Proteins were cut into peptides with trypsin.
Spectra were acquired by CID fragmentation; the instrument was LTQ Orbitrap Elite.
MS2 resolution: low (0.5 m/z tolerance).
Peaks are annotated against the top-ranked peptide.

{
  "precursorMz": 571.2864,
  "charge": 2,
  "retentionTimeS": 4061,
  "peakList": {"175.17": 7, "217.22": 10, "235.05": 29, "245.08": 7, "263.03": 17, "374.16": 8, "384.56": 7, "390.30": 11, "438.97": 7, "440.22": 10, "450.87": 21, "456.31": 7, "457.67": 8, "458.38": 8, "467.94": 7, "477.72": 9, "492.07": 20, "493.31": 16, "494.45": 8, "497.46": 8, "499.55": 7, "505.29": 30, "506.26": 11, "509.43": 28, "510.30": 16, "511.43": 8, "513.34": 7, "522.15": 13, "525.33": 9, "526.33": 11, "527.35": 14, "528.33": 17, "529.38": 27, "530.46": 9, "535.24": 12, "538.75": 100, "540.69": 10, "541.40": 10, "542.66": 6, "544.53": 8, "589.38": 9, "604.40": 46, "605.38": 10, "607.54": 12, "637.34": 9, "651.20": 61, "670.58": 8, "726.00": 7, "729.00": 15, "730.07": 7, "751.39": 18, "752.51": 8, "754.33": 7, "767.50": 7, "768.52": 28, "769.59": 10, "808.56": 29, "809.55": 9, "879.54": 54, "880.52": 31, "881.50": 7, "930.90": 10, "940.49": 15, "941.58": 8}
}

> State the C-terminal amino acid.
Arginine, written R.

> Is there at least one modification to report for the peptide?
No, there is none to report.

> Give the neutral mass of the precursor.
It comes to 1140.558 Da, via (m/z − 1.00728) × 2.

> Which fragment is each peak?
175.17 -> y1 +R | 390.30 -> y4 +TGG | 505.29 -> y5 +D | 604.40 -> y6 +V | 751.39 -> y7 +F | 808.56 -> y8 +G | 879.54 -> y9 +A | 263.03 -> b2 +VY | 637.34 -> b6 | 245.08 -> b2-H2O | 506.26 -> y5 M+1 | 605.38 -> y6 M+1 | 809.55 -> y8 M+1 | 880.52 -> y9 M+1

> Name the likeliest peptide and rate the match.
VYAGFVDTGGR
Confidence: almost certain
Lower-ranked matches: none

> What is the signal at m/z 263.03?
m/z 263.03 is assigned as b2, that is, the first 2 residues (VY), charge 1+.

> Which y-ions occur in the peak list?
y1, y4, y5, y6, y7, y8 and y9.

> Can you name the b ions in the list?
b2 and b6.